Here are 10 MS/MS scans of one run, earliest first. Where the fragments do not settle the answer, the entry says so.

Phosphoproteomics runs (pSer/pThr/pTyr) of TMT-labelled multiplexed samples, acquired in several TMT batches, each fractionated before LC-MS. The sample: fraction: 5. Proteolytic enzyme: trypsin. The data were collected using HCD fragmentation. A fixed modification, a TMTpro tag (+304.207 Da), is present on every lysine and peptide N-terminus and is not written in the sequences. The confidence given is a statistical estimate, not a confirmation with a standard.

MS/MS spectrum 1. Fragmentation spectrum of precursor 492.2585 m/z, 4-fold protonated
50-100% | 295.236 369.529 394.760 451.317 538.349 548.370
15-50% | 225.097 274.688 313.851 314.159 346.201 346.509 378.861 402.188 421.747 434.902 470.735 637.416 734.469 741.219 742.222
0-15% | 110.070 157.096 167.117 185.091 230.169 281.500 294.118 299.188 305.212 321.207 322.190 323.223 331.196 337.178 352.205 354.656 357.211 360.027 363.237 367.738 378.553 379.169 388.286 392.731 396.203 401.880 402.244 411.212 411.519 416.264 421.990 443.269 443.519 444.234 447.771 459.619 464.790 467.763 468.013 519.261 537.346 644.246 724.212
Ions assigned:
451.317  y1 +K
538.349  y2 +S
637.416  y3 +V
734.469  y4 +P
367.738  y4++
416.264  y5++ +P
464.790  y6++ +P
379.169  b6+++
411.519  b7+++ +P
470.735  b5-H3PO4++
519.261  b6-H3PO4++
467.763  precursor-H3PO4++++
305.212  tag ion
468.013  precursor-H3PO4++++ isotope
Sequence: S(ph)RSRS(ph)PPPVSK (0.60) / SRS(ph)RS(ph)PPPVSK (0.20) / S(ph)RS(ph)RSPPPVSK (0.15)
The fragments leave the site open.

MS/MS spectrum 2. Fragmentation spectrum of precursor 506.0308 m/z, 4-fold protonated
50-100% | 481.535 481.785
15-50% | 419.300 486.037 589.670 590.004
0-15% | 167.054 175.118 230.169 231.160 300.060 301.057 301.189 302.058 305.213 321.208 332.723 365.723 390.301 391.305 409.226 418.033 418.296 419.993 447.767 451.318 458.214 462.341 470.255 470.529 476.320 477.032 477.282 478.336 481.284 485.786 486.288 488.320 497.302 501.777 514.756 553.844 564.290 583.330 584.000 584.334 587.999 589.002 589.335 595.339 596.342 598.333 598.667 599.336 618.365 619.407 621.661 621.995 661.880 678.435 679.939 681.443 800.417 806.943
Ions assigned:
175.118  y1 +R
332.723  y3++ +GK
447.767  y5++ +TE
497.302  y6++ +V
553.844  y7++ +I
618.365  y8++ +E
661.880  y9++ +S
231.160  b1++ +R
458.214  b5++
514.756  b6++ +I
564.290  b7++ +V
301.189  b3-H3PO4++
409.226  b5-H3PO4++
481.535  precursor-H3PO4++++
501.777  precursor-NH3++++
305.213  tag ion
481.785  precursor-H3PO4++++ isotope
Sequence: RAS(ph)SEIVTEGKR (0.75)

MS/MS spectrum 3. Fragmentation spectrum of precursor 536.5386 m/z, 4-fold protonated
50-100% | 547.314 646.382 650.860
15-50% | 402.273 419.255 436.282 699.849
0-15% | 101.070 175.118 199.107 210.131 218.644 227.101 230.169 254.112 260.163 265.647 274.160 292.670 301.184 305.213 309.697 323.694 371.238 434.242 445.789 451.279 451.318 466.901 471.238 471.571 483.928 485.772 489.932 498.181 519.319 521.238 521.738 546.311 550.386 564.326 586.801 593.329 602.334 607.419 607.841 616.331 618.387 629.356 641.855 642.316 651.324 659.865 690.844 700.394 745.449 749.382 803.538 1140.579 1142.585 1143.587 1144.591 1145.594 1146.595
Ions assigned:
175.118  y1 +R
607.419  y2 +K
803.538  y4 +PV
402.273  y4++
485.772  y5++ +S(ph)
586.801  y7++ +SD
651.324  y8++ +E
699.849  y9++ +P
466.901  y9+++
749.382  y10++ +V
419.255  b1 +N
547.314  b2 +Q
646.382  b3 +V
745.449  b4 +V
602.334  y8-H3PO4++
642.316  y8-H2O++
650.860  y9-H3PO4++
690.844  y9-H2O++
700.394  y10-H3PO4++
629.356  b3-NH3
519.319  a2
618.387  a3
199.107  internal PE-CO
227.101  internal PE
101.070  Q immonium
305.213  tag ion
Sequence: NQVVPESDS(ph)PVKR (0.75) / NQVVPES(ph)DSPVKR (0.25)
The fragments leave the site open.

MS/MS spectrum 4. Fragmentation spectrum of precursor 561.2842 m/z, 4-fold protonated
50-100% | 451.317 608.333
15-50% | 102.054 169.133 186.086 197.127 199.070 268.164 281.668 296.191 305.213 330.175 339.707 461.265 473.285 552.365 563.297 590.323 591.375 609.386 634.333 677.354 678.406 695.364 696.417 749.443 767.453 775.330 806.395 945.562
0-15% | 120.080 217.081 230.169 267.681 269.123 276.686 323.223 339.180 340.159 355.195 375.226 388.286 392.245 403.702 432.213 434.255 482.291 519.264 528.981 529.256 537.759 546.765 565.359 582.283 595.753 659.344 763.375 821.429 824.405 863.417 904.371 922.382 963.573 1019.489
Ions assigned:
451.317  y1 +K
552.365  y2 +T
276.686  y2++
609.386  y3 +G
696.417  y4 +S
767.453  y5 +A
963.573  y7 +PV
482.291  y7++
392.245  b1 +S
922.382  b5
267.681  y2-H2O++
591.375  y3-H2O
296.191  y3-H2O++
678.406  y4-H2O
339.707  y4-H2O++
749.443  y5-H2O
375.226  y5-H2O++
945.562  y7-H2O
473.285  y7-H2O++
461.265  b2-H3PO4
608.333  b3-H3PO4
695.364  b4-H3PO4
775.330  b4-H2O
824.405  b5-H3PO4
904.371  b5-H2O
169.133  internal PV-CO
186.086  internal GQ
197.127  internal PV
199.070  internal SE-H2O
217.081  internal SE
268.164  internal APV
355.195  internal PVAS
102.054  E immonium
120.080  F immonium
305.213  tag ion
Sequence: SS(ph)FSEGQTAPVASGTK (0.95)
Calculated monoisotopic mass: 2241.1175 Da
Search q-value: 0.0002
Stretches of unproven order: S2-E5, G6-A9, P10-V11

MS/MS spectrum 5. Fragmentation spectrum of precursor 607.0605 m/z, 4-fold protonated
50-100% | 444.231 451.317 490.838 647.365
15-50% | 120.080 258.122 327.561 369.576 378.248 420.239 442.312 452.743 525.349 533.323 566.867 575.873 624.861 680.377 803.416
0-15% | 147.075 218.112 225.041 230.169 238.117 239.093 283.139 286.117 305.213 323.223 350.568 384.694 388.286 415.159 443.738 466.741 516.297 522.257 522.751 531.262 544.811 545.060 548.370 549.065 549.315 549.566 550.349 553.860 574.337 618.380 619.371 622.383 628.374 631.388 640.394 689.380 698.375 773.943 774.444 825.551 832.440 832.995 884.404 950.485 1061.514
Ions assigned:
451.317  y1 +K
442.312  y2++ +K
490.838  y3++ +P
327.561  y3+++
574.337  y4++ +S(ph)
624.861  y5++ +T
689.380  y6++ +E
420.239  b1 +D
533.323  b2 +L
647.365  b3 +N
525.349  y4-H3PO4++
575.873  y5-H3PO4++
640.394  y6-H3PO4++
680.377  y6-H2O++
803.416  b5-H3PO4
950.485  b6-H3PO4
619.371  a3
120.080  F immonium
305.213  tag ion
Sequence: DLNSS(ph)FETS(ph)PKK (0.55) / DLNS(ph)SFETS(ph)PKK (0.45)
The fragments leave the site open.

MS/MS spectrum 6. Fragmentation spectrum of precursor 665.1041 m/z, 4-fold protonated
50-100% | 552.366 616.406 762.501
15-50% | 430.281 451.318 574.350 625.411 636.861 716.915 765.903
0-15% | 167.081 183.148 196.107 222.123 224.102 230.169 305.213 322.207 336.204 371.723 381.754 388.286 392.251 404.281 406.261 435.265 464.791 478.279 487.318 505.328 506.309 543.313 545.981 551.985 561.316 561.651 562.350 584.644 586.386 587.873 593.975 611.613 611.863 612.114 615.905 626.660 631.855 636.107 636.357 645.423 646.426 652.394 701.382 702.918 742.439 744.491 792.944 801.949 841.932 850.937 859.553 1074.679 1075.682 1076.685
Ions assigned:
451.318  y1 +K
552.366  y2 +T
762.501  y4 +PL
381.754  y4++
859.553  y5 +P
430.281  y5++
406.261  b1 +T
505.328  b2 +V
636.861  b6++
701.382  b7++ +E
765.903  b8++ +E
744.491  y4-H2O
464.791  y6-H3PO4++
487.318  b2-H2O
574.350  b3-H3PO4
742.439  b5-H3PO4
587.873  b6-H3PO4++
652.394  b7-H3PO4++
716.915  b8-H3PO4++
850.937  b10-H3PO4++
562.350  internal KE
305.213  tag ion
Sequence: TVS(ph)PAKEETS(ph)PPLTK (0.95)
Calculated monoisotopic mass: 2656.3948 Da
Stretches of unproven order: S3-K6, T9-S10, P12-L13

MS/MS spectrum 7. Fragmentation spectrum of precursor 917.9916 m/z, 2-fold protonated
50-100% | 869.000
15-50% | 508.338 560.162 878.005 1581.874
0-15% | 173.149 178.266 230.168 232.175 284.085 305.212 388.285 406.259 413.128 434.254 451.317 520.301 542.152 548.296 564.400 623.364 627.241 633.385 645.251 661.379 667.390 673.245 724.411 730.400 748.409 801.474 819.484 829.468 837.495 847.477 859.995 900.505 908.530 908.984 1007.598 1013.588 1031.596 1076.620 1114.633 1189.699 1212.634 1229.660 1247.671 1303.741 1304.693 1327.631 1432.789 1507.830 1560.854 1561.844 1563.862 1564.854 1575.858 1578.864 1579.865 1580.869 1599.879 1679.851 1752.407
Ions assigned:
451.317  y1 +K
508.338  y2 +G
623.364  y3 +D
724.411  y4 +T
837.495  y5 +L
908.530  y6 +A
1007.598  y7 +V
434.254  b1 +E
548.296  b2 +N
661.379  b3 +I
1327.631  b9
819.484  y5-H2O
1076.620  y8-H3PO4
1189.699  y9-H3PO4
1303.741  y10-H3PO4
730.400  b4-H3PO4
829.468  b5-H3PO4
900.505  b6-H3PO4
1013.588  b7-H3PO4
1114.633  b8-H3PO4
1229.660  b9-H3PO4
406.259  a1
520.301  a2
633.385  a3
869.000  precursor-H3PO4++
908.984  precursor-H2O++
305.212  tag ion
Sequence: ENIS(ph)VALTDGK (0.98)
Calculated monoisotopic mass: 1833.9734 Da
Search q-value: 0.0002
Stretches of unproven order: none

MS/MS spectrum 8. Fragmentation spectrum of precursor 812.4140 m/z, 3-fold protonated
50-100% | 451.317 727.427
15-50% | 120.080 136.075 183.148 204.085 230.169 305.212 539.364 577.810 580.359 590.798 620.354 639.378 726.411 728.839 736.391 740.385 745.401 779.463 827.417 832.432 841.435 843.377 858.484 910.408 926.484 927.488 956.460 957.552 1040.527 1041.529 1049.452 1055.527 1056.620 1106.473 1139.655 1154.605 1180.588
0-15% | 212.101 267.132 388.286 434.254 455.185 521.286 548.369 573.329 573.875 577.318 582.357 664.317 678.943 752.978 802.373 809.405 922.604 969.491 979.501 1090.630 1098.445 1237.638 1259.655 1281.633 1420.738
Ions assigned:
451.317  y1 +K
582.357  y2 +M
639.378  y3 +G
726.411  y4 +S
841.435  y5 +D
969.491  y6 +Q
1180.588  y8 +PN
590.798  y8++
1281.633  y9 +T
740.385  y11++ +VV
843.377  b4
956.460  b5 +I
1055.527  b6 +V
1154.605  b7 +V
745.401  b4-H3PO4
858.484  b5-H3PO4
957.552  b6-H3PO4
1056.620  b7-H3PO4
1237.638  b8-H2O
455.185  internal PNQD
305.212  tag ion
Sequence: LS(ph)EEIVVTPNQDSGMK (0.95)
Calculated monoisotopic mass: 2434.2312 Da
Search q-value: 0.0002
Stretches of unproven order: L1-E4, P9-N10

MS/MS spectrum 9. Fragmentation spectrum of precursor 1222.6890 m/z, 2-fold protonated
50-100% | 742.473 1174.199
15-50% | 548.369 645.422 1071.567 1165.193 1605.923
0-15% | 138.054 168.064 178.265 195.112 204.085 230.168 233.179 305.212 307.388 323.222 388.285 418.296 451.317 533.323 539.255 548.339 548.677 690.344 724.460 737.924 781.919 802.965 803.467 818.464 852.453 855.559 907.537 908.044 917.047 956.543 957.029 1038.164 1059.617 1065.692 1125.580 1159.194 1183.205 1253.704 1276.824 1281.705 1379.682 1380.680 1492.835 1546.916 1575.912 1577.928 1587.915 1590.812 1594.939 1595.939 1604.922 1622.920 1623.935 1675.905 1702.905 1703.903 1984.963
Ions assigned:
451.317  y1 +K
548.369  y2 +P
645.422  y3 +P
742.473  y4 +P
855.559  y5 +L
1065.692  y7 +PL
418.296  b1 +L
533.323  b2 +D
818.464  b4 +ER
1379.682  b9
690.344  b9++
1702.905  b12 +PLL
724.460  y4-H2O
907.537  y14-H3PO4++
1071.567  b7-H3PO4
1281.705  b9-H3PO4
1604.922  b12-H3PO4
802.965  b12-H3PO4++
195.112  internal PP
305.212  tag ion
803.467  b12-H3PO4++ isotope
908.044  y14-H3PO4++ isotope
1380.680  b9 isotope
1605.923  b12-H3PO4 isotope
Sequence: LDERPSS(ph)PIPLLPPPK (0.80) / LDERPS(ph)SPIPLLPPPK (0.15)
The fragments leave the site open.

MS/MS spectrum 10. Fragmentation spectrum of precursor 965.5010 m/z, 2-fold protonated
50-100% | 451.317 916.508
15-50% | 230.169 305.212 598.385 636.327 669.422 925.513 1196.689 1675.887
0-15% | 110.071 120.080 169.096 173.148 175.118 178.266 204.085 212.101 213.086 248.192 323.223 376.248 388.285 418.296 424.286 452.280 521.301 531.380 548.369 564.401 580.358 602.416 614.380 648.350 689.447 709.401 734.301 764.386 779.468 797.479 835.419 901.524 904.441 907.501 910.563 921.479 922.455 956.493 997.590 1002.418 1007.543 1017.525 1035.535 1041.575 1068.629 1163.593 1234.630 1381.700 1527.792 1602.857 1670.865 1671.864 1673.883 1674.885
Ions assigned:
451.317  y1 +K
598.385  y2 +F
669.422  y3 +A
797.479  y4 +Q
910.563  y5 +I
997.590  y6 +S
1068.629  y7 +A
1196.689  y9 +GA
452.280  b1 +F
734.301  b3 +S(ph)D
779.468  y4-H2O
521.301  b2-H3PO4
636.327  b3-H3PO4
764.386  b5-H3PO4
835.419  b6-H3PO4
922.455  b7-H3PO4
1002.418  b7-H2O
1035.535  b8-H3PO4
1163.593  b9-H3PO4
1234.630  b10-H3PO4
1381.700  b11-H3PO4
424.286  a1
916.508  precursor-H3PO4++
956.493  precursor-H2O++
120.080  F immonium
305.212  tag ion
Sequence: FS(ph)DGAASIQAFK (0.99)
Calculated monoisotopic mass: 1928.9894 Da
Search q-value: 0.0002
Stretches of unproven order: S2-D3, G4-A5